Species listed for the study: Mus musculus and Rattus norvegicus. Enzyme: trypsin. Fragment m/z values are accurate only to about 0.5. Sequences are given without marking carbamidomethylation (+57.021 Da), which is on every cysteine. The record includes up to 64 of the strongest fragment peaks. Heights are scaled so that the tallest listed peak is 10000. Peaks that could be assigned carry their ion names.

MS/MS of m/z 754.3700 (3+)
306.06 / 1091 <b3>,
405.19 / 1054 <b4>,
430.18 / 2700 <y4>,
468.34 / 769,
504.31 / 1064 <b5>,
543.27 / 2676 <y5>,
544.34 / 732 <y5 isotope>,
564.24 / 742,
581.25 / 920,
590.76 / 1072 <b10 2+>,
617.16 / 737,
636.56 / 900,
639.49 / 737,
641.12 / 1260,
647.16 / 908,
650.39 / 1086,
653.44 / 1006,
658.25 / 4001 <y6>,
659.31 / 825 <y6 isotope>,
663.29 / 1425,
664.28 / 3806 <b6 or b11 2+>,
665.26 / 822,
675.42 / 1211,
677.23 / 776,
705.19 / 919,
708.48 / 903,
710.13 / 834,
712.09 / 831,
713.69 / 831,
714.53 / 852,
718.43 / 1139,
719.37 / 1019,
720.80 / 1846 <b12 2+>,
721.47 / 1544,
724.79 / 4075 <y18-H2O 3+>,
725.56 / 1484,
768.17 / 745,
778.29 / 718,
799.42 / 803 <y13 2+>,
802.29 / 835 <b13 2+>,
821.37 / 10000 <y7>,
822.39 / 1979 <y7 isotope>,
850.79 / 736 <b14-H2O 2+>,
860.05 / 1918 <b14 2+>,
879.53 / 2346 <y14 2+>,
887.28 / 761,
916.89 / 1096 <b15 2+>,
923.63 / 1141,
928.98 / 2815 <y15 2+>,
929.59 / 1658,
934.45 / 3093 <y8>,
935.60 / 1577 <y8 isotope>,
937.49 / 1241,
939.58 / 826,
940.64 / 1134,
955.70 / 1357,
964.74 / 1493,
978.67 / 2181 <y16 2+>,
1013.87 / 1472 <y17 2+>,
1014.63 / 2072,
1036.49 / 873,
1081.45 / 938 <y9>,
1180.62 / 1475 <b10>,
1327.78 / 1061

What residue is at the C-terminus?
Lysine (K)

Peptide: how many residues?
It has 19 residues.

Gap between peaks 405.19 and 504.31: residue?
The spacing comes out at 99.12. That corresponds to valine (V), residue mass 99.07.

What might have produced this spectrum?
AYAVVCDCKLFLYDLPEGK
Confidence: 99%

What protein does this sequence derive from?
Serine/threonine-protein kinase MRCK beta (Cdc42bpb, Q7TT50, Mus musculus), residues 1118 to 1136 (other genes whose proteins hold it: 1).

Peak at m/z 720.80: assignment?
Peak m/z 720.80 -> b12 2+: the first 12 residues (AYAVVCDCKLFL), charge 2+.